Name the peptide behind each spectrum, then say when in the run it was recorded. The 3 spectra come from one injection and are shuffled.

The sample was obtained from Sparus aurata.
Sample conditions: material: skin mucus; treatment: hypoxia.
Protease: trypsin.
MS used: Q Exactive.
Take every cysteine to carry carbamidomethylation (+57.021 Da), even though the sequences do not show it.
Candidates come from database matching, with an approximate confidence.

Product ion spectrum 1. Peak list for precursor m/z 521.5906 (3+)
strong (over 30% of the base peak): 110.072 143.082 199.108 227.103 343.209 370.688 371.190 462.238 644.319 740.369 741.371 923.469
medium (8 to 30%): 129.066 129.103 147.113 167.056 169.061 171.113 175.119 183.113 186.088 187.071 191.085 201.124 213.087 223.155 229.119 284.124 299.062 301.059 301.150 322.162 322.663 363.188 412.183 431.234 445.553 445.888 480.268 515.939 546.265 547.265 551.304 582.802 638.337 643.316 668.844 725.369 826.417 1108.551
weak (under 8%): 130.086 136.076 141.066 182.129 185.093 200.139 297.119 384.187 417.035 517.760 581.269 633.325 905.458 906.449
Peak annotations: 175.119 [y(1)], 343.209 [y(3)], 480.268 [y(4)], 551.304 [y(5)], 638.337 [y(6)], 725.369 [y(7)], 363.188 [y(7)^2], 826.417 [y(8)], 923.469 [y(9)], 462.238 [y(9)^2], 1108.551 [y(11)], 445.553 [y(13)^3], 229.119 [b(2)], 905.458 [y(9)-H2O], 906.449 [y(9)-NH3], 517.760 [y(10)-NH3^2], 546.265 [y(11)-NH3^2], 201.124 [a(2)], 284.124 [int PEG], 384.187 [int GQPT], 412.183 [int PEGQ], 581.269 [int PTSSAH], 110.072 [imm(H)], 445.888 [y(13)^3+i]
Possible sequences:
1. IDPEGQPTSSAHPAR, secure
tR = 19.5 min

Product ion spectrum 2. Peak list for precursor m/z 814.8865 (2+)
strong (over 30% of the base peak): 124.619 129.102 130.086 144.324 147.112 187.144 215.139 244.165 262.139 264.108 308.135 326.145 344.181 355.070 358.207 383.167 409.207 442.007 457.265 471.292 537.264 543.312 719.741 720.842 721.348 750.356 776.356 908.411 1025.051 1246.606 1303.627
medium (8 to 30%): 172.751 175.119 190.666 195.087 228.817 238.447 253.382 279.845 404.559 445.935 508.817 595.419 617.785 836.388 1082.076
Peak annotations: 147.112 [y(1)], 262.139 [y(2)], 409.207 [y(3)], 537.264 [y(4)], 908.411 [y(7)], 1246.606 [y(10)], 1303.627 [y(11)], 720.842 [y(12)^2], 326.145 [b(3)], 383.167 [b(4)], 836.388 [b(8)], 129.102 [y(1)-H2O], 130.086 [y(1)-NH3], 776.356 [y(6)-NH3], 308.135 [b(3)-H2O], 721.348 [y(12)^2+i]
Possible sequences:
1. TSHGPQIDQQQFDK, secure
tR = 27.2 min

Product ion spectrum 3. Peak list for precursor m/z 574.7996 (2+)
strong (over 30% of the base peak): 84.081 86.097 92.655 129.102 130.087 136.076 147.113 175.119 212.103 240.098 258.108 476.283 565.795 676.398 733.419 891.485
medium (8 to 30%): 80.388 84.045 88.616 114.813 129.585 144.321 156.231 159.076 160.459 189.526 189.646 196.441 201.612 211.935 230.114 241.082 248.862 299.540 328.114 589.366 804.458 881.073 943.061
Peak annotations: 175.119 [y(1)], 476.283 [y(4)], 589.366 [y(5)], 676.398 [y(6)], 733.419 [y(7)], 804.458 [y(8)], 891.485 [y(9)], 258.108 [b(2)], 240.098 [b(2)-H2O], 241.082 [b(2)-NH3], 328.114 [b(3)-NH3], 230.114 [a(2)], 565.795 [precursor-H2O^2], 159.076 [int SA], 84.045 [imm(E-H2O)], 86.097 [imm(L/I)]
Possible sequences:
1. QESAGSLSTIR, secure
tR = 30.2 min